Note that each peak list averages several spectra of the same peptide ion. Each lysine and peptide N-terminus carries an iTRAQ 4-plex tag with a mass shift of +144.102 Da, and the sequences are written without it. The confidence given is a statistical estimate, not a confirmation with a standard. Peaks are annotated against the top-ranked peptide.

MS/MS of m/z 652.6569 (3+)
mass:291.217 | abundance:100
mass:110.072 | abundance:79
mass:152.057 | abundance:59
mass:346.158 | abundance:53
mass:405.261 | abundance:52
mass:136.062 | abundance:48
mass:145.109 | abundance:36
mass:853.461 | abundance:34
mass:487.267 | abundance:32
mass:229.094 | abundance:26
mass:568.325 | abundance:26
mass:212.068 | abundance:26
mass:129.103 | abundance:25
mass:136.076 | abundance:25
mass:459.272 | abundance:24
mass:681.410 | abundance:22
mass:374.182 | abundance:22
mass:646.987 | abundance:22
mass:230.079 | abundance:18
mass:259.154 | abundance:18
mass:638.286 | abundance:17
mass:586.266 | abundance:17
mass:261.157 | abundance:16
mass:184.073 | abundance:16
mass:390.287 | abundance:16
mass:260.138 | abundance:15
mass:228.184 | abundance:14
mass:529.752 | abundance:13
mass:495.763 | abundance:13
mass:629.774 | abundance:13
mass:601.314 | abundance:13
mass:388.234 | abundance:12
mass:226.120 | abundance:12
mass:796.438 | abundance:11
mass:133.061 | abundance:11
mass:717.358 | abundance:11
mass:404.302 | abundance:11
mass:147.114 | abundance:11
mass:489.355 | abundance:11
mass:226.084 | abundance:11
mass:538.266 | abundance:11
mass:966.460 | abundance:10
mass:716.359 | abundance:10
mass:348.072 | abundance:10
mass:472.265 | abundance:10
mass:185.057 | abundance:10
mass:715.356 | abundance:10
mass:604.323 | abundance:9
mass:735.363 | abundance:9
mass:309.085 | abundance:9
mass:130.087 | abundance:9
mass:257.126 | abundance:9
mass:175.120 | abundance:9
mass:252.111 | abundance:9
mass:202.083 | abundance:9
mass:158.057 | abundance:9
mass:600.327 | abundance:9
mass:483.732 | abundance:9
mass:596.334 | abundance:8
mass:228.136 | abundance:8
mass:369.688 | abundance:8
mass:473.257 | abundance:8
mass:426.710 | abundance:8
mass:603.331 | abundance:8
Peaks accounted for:
| m/z | ion |
|---|---|
| 291.217 | y1 +K |
| 405.261 | y2 +N |
| 568.325 | y3 +Y |
| 681.410 | y4 +L |
| 796.438 | y5 +D |
| 853.461 | y6 +G |
| 495.763 | y7++ +H |
| 735.363 | y11++ |
| 260.138 | b1 +D |
| 374.182 | b2 +N |
| 487.267 | b3 +I |
| 369.688 | b5++ +HN |
| 426.710 | b6++ +N |
| 966.460 | b7 +N |
| 483.732 | b7++ |
| 638.286 | b10++ +HGD |
| 388.234 | y2-NH3 |
| 629.774 | b10-NH3++ |
| 459.272 | a3 |
| 646.987 | parent-NH3+++ |
| 228.136 | int NI |
| 229.094 | int NN |
| 252.111 | int HN |
| 110.072 | immonium H |
| 136.076 | immonium Y |
| 145.109 | tag ion |
Call: DNIHNNNHGDLYNK
Match probability: 99%
Could also be: none
PTMs: only the fixed ones | Formula: C77[13C]6H126N26[15N]2O27 | Matched intensity: 52% | Order not fixed by the main ion series: H4-N5

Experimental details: The analysed material came from Plasmodium falciparum. Ions fragmented via HCD.